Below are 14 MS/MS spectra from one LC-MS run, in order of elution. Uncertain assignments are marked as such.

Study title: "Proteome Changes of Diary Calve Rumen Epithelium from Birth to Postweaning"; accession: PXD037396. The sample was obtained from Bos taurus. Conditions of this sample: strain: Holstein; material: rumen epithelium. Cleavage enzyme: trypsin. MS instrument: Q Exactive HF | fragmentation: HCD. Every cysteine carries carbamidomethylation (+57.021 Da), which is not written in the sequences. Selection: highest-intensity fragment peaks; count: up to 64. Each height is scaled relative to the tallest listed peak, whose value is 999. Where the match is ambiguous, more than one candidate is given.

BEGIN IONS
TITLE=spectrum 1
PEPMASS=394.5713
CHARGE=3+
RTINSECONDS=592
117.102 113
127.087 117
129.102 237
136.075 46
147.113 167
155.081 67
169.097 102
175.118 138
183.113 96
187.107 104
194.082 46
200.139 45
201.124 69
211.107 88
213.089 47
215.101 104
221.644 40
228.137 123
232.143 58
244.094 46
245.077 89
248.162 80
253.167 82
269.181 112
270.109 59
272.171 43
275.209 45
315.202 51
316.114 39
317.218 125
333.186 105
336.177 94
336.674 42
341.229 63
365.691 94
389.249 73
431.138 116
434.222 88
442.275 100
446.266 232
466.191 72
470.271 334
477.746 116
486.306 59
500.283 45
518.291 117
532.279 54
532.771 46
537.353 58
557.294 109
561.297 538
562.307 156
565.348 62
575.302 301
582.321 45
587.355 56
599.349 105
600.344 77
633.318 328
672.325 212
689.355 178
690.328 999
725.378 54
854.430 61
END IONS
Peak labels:
* 147.113 = y1 +K
* 275.209 = y2 +K
* 599.349 = y5 +E(-18.01)NV
* 341.229 = b3 +LRA
* 470.271 = b4 +E
* 518.291 = b9²⁺
* 129.102 = y1-H2O
* 582.321 = y5-NH3
* 253.167 = b2-NH3
* 127.087 = b2-NH3²⁺
* 565.348 = b5-H2O
* 442.275 = a4
Shortlist:
1) LRAEIE(-18.01)NVKK: 0.35
2) anything else: 0.65

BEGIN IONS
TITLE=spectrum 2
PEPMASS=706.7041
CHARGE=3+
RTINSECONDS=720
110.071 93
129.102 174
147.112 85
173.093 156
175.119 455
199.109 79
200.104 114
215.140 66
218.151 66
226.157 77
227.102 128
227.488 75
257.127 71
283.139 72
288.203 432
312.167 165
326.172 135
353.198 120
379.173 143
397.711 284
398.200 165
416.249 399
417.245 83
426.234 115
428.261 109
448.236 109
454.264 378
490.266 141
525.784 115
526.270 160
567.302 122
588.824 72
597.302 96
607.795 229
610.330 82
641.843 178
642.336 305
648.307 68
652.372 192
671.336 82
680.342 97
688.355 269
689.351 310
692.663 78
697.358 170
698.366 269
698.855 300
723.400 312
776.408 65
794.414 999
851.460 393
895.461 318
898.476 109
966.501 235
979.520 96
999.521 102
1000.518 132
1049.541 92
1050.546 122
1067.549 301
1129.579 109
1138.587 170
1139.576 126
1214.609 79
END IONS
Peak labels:
* 147.112 = y1 +K
* 218.151 = y2 +A
* 416.249 = y4 +PT
* 610.330 = y6 +GH
* 697.358 = y7 +S
* 794.414 = y8 +P
* 397.711 = y8²⁺
* 895.461 = y9 +T
* 448.236 = y9²⁺
* 966.501 = y10 +A
* 1067.549 = y11 +T
* 1138.587 = y12 +A
* 226.157 = b2 +KP
* 454.264 = b4 +EV
* 652.372 = b6 +PT
* 723.400 = b7 +A
* 851.460 = b8 +Q
* 426.234 = b8²⁺
* 979.520 = b9 +Q
* 490.266 = b9²⁺
* 1050.546 = b10 +A
* 525.784 = b10²⁺
* 129.102 = y1-H2O
* 680.342 = y7-NH3
* 776.408 = y8-H2O
* 1049.541 = y11-H2O
* 689.351 = y14-NH3²⁺
* 353.198 = b7-H2O²⁺
* 567.302 = b11-H2O²⁺
* 173.093 = int TA
* 199.109 = int PT
* 200.104 = int AQ
* 227.102 = int PE
* 326.172 = int PEV
* 379.173 = int PSGH
* 398.200 = int PTAQ
* 597.302 = int PTAQQA
* 110.071 = H immonium
* 698.366 = y7 M+1
Shortlist:
1) KPEVPTAQQATATPSGHPTAK at M+1: 0.99
Formula: C91H149N27O31
Calculated mass: 2116.0913 Da
Share of listed intensity explained: 66%

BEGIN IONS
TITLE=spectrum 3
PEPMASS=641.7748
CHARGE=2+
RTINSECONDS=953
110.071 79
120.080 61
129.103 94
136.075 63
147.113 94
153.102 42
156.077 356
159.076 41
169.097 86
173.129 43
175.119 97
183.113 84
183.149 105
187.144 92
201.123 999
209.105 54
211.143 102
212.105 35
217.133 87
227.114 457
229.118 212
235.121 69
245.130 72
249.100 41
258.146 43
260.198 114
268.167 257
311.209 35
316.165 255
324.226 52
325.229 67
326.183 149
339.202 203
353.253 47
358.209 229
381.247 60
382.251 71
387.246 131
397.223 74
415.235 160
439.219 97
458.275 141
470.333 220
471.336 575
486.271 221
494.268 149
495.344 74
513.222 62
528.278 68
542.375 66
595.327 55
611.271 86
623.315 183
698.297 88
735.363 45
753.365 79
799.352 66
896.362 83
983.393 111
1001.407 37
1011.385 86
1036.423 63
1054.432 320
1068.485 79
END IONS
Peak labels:
* 147.113 = y1 +K
* 439.219 = y3 +YE
* 611.271 = y5 +GD
* 698.297 = y6 +S
* 799.352 = y7 +T
* 896.362 = y8 +D(-18.01)
* 983.393 = y9 +S
* 1054.432 = y10 +A
* 229.118 = b2 +DI
* 129.103 = y1-H2O
* 258.146 = y2-H2O
* 1036.423 = y10-H2O
* 201.123 = a2
* 136.075 = Y immonium
Shortlist:
1) DIASD(-18.01)TSGDYEK: 0.70
2) DIAS(-18.01)DTSGDYEK: 0.10
3) DIASDT(-18.01)SGDYEK: 0.10

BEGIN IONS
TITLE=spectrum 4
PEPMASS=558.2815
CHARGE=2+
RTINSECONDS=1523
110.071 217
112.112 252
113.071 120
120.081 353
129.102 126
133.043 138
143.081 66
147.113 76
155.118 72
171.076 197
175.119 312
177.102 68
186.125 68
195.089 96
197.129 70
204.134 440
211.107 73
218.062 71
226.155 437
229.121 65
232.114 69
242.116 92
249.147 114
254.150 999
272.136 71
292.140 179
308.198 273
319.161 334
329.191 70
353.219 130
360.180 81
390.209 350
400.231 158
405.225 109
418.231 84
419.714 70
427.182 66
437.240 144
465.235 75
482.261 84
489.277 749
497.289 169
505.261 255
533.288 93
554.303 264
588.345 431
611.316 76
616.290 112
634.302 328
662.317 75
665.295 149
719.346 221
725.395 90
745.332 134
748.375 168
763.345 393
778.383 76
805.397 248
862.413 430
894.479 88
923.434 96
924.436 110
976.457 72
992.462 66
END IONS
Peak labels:
* 147.113 = y1 +K
* 204.134 = y2 +G
* 319.161 = y3 +D
* 418.231 = y4 +V
* 505.261 = y5 +S
* 634.302 = y6 +E
* 763.345 = y7 +E
* 862.413 = y8 +V
* 976.457 = y9 +N
* 254.150 = b2 +(+26.02)-IN
* 353.219 = b3 +V
* 482.261 = b4 +E
* 129.102 = y1-H2O
* 186.125 = y2-H2O
* 616.290 = y6-H2O
* 745.332 = y7-H2O
* 465.235 = b4-NH3
* 112.112 = a1
* 226.155 = a2
Shortlist:
1) (+26.02)-INVEESVDGK: 0.90
Calculated mass: 1114.5506 Da
Mass error: -1.9 ppm
Share of listed intensity explained: 41%

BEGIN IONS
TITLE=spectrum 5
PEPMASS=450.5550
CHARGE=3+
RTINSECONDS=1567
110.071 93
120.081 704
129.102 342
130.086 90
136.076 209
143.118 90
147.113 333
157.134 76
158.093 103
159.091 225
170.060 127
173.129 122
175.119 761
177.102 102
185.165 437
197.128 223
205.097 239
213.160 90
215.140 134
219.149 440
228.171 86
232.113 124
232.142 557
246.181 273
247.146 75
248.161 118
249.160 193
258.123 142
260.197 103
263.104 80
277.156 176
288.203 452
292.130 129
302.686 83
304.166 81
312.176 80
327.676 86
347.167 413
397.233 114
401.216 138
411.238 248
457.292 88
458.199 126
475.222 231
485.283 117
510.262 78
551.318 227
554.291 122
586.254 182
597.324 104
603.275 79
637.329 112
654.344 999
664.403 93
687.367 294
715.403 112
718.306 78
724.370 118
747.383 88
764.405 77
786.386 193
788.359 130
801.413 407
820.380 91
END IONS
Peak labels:
* 175.119 = y1 +R
* 232.142 = y2 +G
* 347.167 = y3 +N(+0.98)
* 475.222 = y4 +Q
* 603.275 = y5 +Q
* 718.306 = y6 +D
* 228.171 = b2 +KV
* 485.283 = b4 +AW
* 747.383 = b6 +FD
* 158.093 = y1-NH3
* 458.199 = y4-NH3
* 586.254 = y5-NH3
* 457.292 = a4
* 120.081 = F immonium
* 159.091 = W immonium
Shortlist:
1) KVAWFDQQN(+0.98)GR: 0.99
Formula: C60H88N18O18
Calculated mass: 1348.6524 Da
Mass error: -6.8 ppm
Share of listed intensity explained: 30%

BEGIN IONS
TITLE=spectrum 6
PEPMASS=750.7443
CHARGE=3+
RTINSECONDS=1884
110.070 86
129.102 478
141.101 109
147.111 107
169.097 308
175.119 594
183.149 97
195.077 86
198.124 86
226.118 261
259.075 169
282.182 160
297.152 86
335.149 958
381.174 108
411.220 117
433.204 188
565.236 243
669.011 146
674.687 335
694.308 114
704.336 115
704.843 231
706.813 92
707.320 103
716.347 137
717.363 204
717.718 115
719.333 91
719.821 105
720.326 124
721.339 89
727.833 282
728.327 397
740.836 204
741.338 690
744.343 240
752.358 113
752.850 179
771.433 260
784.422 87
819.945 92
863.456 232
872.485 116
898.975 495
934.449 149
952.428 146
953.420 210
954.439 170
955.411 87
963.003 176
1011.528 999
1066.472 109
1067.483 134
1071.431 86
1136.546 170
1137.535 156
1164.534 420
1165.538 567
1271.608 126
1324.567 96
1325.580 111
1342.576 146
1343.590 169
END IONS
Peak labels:
* 175.119 = y1 +R
* 784.422 = y14²⁺
* 819.945 = y15²⁺ +A
* 863.456 = y16²⁺ +S
* 898.975 = y17²⁺ +A
* 963.003 = y18²⁺ +Q
* 1011.528 = y19²⁺ +P
* 674.687 = y19³⁺
Shortlist:
1) VKPQASAAWERPAPSSLLQGR at M+1: 0.90
Formula: C99H161N31O29
Calculated mass: 2248.2076 Da
Share of listed intensity explained: 22%

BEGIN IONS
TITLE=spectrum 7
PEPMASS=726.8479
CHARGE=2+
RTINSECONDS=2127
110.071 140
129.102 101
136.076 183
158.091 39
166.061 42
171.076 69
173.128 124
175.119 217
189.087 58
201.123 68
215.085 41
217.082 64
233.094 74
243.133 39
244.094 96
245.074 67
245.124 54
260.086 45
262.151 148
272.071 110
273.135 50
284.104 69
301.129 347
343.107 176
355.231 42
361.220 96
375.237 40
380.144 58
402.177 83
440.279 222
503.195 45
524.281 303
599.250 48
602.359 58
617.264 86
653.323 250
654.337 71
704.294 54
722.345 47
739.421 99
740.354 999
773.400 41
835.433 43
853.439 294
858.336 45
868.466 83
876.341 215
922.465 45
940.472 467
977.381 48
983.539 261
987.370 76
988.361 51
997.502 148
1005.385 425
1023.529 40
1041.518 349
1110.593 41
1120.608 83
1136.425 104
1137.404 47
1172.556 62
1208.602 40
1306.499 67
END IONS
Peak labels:
* 175.119 = y1 +R
* 375.237 = y3 +SL
* 602.359 = y5 +NL
* 739.421 = y6 +H
* 868.466 = y7 +E
* 997.502 = y8 +E
* 1110.593 = y9 +L
* 272.071 = b2 +CQ(-17.03)
* 343.107 = b3 +A
* 158.091 = y1-NH3
* 110.071 = H immonium
Shortlist:
1) CQ(-17.03)ALEEHNLSLR: 0.40
2) anything else: 0.60

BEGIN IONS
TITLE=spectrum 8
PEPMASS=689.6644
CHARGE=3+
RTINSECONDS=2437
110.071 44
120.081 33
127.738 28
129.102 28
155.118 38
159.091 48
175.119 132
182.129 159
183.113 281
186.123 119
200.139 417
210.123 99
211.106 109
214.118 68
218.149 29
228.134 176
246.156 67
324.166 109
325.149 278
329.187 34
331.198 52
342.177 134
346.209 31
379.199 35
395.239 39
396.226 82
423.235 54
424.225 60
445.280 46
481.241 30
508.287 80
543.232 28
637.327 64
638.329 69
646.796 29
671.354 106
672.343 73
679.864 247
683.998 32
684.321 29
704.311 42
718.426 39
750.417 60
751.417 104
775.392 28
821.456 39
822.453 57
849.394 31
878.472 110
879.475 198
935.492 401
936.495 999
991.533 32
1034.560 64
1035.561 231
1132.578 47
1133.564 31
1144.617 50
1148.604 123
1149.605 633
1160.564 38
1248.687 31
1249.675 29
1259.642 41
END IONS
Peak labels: no ion series assigned
Shortlist: none found

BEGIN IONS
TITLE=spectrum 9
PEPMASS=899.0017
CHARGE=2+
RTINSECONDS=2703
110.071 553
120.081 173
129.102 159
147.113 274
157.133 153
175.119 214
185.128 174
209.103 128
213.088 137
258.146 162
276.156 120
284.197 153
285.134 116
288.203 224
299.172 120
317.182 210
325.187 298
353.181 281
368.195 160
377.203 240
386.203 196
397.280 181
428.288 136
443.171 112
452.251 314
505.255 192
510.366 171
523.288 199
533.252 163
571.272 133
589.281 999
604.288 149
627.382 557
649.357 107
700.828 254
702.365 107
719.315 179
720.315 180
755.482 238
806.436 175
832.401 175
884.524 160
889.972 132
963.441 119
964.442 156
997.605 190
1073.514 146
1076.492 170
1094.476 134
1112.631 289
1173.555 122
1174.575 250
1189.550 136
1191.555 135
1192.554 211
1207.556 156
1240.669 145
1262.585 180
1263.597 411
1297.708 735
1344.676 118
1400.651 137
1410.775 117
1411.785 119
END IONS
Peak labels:
* 175.119 = y1 +R
* 288.203 = y2 +L
* 627.382 = y5 +PLE
* 755.482 = y6 +K
* 884.524 = y7 +E
* 997.605 = y8 +L
* 1112.631 = y9 +D
* 1297.708 = y11 +GQ
* 649.357 = y11²⁺
* 1410.775 = y12 +L
* 806.436 = y14²⁺ +NS
* 185.128 = b2 +AL
* 299.172 = b3 +N
* 386.203 = b4 +S
* 368.195 = b4-H2O
* 157.133 = a2
* 258.146 = int SLG
* 1411.785 = y12 M+1
Shortlist:
1) ALNSLGQDLEKPLELR at M+1: 0.99
Formula: C78H134N22O26
Calculated mass: 1794.9840 Da
Share of listed intensity explained: 30%

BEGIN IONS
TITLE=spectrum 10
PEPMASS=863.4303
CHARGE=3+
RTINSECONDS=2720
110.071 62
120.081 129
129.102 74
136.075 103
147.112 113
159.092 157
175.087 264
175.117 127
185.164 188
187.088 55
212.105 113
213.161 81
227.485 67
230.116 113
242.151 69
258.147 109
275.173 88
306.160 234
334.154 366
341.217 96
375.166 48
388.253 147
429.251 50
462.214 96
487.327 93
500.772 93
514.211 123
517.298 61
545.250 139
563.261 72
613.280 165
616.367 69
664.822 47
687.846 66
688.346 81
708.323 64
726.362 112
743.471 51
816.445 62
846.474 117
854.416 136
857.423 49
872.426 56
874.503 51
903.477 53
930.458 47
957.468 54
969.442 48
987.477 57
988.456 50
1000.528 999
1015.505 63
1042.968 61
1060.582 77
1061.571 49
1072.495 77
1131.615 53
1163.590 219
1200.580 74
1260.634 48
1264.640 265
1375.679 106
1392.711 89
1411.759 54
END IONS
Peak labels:
* 147.112 = y1 +K
* 275.173 = y2 +Q
* 388.253 = y3 +L
* 517.298 = y4 +E
* 743.471 = y6 +LI
* 874.503 = y7 +M
* 1060.582 = y8 +W
* 1131.615 = y9 +A
* 213.161 = b2 +VI
* 957.468 = b8
* 1072.495 = b9 +D
* 1200.580 = b10 +K
* 664.822 = b11²⁺ +Q
* 129.102 = y1-H2O
* 258.147 = y2-NH3
* 429.251 = y7-NH3²⁺
* 185.164 = a2
* 857.423 = precursor-H2O³⁺
* 159.092 = W immonium
Shortlist:
1) VIETNREN(+0.98)DKQEAWMLIELQK: 0.50
2) VIETN(+0.98)RENDKQEAWMLIELQK: 0.35
3) anything else: 0.15

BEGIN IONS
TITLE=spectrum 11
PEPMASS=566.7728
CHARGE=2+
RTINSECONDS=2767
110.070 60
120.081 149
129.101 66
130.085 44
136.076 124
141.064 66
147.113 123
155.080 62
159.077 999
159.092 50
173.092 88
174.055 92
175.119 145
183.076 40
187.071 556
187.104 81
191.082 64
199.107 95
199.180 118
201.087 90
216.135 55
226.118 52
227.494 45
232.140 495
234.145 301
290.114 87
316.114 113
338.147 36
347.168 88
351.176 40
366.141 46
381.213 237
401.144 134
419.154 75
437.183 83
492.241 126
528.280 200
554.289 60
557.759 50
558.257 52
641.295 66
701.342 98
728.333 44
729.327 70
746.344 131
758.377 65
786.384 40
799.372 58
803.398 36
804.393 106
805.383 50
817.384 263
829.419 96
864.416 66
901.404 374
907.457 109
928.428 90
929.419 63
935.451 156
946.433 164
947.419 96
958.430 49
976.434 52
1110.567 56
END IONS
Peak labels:
* 175.119 = y1 +R
* 232.140 = y2 +G
* 347.168 = y3 +D
* 641.295 = y5 +FF
* 492.241 = b4
* 786.384 = b6 +FF
* 901.404 = b7 +D
* 958.430 = b8 +G
* 199.180 = a2
* 557.759 = precursor-H2O²⁺
* 558.257 = precursor-NH3²⁺
* 120.081 = F immonium
Shortlist:
1) LLQDFFDGR with a sodium ion in place of a proton (+21.982 Da) (unlocalised): 0.90

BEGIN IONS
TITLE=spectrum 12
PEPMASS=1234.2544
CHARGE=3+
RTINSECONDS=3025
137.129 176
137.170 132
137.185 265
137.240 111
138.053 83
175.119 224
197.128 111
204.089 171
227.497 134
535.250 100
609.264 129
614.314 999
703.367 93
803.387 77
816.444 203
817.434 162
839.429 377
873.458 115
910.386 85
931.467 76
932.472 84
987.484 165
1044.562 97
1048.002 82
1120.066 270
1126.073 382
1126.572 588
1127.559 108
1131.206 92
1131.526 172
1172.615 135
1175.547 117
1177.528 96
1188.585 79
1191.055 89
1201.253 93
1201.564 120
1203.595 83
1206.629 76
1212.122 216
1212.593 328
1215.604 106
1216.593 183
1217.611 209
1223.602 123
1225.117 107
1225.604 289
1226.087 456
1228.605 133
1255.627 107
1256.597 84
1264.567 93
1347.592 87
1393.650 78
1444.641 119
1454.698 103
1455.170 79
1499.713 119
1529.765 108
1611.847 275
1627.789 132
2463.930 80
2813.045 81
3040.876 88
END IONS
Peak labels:
* 175.119 = y1 +R
* 816.444 = y7
* 931.467 = y8 +D
* 1044.562 = y9 +L
* 197.128 = b2 +VP
* 1256.597 = b11
* 803.387 = b14²⁺ +PHD
* 1499.713 = b26²⁺
* 932.472 = y8 M+1
Shortlist:
1) VPLHAFQANN(+0.98)YPHDFVDCSTVDKLDLSPWASR: 0.35
2) VPLHAFQAN(+0.98)NYPHDFVDCSTVDKLDLSPWASR: 0.30
3) VPLHAFQANNYPHDFVDCSTVDKLDLSPWASR at M+1: 0.10
4) VPLHAFQ(+0.98)ANNYPHDFVDCSTVDKLDLSPWASR: 0.10
5) anything else: 0.15

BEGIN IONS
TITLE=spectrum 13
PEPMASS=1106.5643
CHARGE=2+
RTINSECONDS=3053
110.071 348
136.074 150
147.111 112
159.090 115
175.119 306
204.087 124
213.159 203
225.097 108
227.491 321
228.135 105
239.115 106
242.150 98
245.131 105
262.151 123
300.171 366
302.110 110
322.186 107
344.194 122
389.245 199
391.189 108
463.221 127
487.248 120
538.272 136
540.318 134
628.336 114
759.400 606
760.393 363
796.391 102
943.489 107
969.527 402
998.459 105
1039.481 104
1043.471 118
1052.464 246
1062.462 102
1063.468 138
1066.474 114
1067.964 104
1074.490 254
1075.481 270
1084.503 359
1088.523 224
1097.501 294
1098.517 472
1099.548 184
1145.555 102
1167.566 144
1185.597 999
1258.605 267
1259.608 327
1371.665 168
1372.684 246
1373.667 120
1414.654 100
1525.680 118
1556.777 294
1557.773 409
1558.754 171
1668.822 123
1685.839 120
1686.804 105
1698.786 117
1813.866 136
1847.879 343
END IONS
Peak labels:
* 175.119 = y1 +R
* 262.151 = y2 +S
* 391.189 = y3 +E
* 759.400 = y7
* 969.527 = y9 +PL
* 1258.605 = y11 +CE
* 1556.777 = y14 +GQL
* 1685.839 = y15 +Q(+0.98)
* 1813.866 = y16 +Q
* 300.171 = b2 +LW
* 1668.822 = y15-NH3
* 1097.501 = b9-NH3
* 159.090 = W immonium
* 1259.608 = y11 M+1
* 1557.773 = y14 M+1
Shortlist:
1) LWVQQ(+0.98)GQLCEPLPSLAESR: 0.15
2) LWVQQGQ(+0.98)LCEPLPSLAESR: 0.10
3) LWVQQGQLCEPLPSLAESR at M+1: 0.10
4) anything else: 0.65

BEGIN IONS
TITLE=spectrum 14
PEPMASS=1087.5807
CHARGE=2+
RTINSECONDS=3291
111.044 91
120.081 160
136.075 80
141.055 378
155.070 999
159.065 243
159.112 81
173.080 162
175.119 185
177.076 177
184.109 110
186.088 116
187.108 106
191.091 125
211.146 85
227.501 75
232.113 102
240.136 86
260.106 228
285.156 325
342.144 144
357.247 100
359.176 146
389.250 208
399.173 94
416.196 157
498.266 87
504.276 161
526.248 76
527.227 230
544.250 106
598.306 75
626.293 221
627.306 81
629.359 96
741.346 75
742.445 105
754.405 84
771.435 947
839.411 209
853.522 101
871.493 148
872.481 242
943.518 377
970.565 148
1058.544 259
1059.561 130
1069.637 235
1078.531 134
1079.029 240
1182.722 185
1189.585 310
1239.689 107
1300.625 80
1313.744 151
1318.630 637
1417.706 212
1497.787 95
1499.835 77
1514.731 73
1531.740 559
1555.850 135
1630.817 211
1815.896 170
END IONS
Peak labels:
* 357.247 = y3 +PLK
* 629.359 = y6 +GTN
* 742.445 = y7 +L
* 871.493 = y8 +E
* 970.565 = y9 +V
* 1069.637 = y10 +V
* 1182.722 = y11 +I
* 1313.744 = y12 +M
* 1555.850 = y14 +NQ
* 187.108 = b2 +SV
* 159.112 = a2
* 120.081 = F immonium
Shortlist:
1) SVFN(+0.98)GLNQMIVVELGTNPLK: 0.85
2) anything else: 0.15
Formula: C97H160N24O30S
Calculated mass: 2173.1453 Da
Mass error: +0.7 ppm
Share of listed intensity explained: 13%